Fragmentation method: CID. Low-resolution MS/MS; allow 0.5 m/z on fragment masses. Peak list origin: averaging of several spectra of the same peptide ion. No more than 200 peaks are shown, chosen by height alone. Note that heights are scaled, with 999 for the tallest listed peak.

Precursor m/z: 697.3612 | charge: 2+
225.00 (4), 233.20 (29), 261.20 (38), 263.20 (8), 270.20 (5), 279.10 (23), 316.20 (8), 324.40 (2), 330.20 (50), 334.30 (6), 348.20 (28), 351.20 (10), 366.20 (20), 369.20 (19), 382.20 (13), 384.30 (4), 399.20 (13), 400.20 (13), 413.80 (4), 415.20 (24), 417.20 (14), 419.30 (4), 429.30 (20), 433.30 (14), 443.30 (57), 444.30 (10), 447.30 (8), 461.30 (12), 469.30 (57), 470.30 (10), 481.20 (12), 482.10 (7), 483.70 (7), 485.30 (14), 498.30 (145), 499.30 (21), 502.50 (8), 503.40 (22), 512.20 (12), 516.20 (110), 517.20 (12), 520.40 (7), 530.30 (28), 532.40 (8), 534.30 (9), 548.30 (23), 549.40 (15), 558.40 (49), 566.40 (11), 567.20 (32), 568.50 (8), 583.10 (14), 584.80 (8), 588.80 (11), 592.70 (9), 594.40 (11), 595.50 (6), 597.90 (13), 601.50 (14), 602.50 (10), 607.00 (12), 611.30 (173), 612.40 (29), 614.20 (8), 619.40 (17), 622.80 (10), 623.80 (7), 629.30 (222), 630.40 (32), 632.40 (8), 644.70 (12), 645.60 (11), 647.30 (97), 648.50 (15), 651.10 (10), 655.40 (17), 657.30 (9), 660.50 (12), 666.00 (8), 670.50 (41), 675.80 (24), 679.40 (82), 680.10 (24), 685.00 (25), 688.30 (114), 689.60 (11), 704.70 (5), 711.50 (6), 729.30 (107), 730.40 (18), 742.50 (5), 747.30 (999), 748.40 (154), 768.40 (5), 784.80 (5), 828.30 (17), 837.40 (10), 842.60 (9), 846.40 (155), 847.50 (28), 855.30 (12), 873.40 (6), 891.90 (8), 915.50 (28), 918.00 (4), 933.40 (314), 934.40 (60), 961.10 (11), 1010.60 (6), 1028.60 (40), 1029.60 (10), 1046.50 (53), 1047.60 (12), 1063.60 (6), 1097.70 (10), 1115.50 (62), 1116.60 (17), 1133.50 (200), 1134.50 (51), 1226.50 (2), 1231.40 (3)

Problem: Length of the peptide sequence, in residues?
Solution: 12 residues in total.

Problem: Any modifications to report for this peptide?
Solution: None to report.

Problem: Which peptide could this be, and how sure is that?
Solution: FLSISVPFHSPY (confidence 0.99)

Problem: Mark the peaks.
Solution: a2 233.20, b2 261.20, y2 279.10, b3-H2O 330.20, b3 348.20, b4-H2O 443.30, b4-H2O+i 444.30, b5-H2O 530.30, b5 548.30, y10(2+) 567.20, b6-H2O 629.30, b6-H2O+i 630.40, b6 647.30, parent-H2O(2+) 688.30, y6-H2O 729.30, y6-H2O+i 730.40, y6 747.30, y6+i 748.40, y7 846.40, y7+i 847.50, y8-H2O 915.50, y8 933.40, y8+i 934.40, b9 1028.60, b9+i 1029.60, y9 1046.50, y9+i 1047.60, y10 1133.50, y10+i 1134.50

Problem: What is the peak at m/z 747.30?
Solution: m/z: 747.30 | Ion: y6 | Description: the last 6 residues (PFHSPY), charge 1+

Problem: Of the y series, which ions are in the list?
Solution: y2, y6, y7, y8, y9 and y10.

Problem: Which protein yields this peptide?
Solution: Fatty acid synthase subunit beta (fas1, Q9UUG0), residues 415 to 426.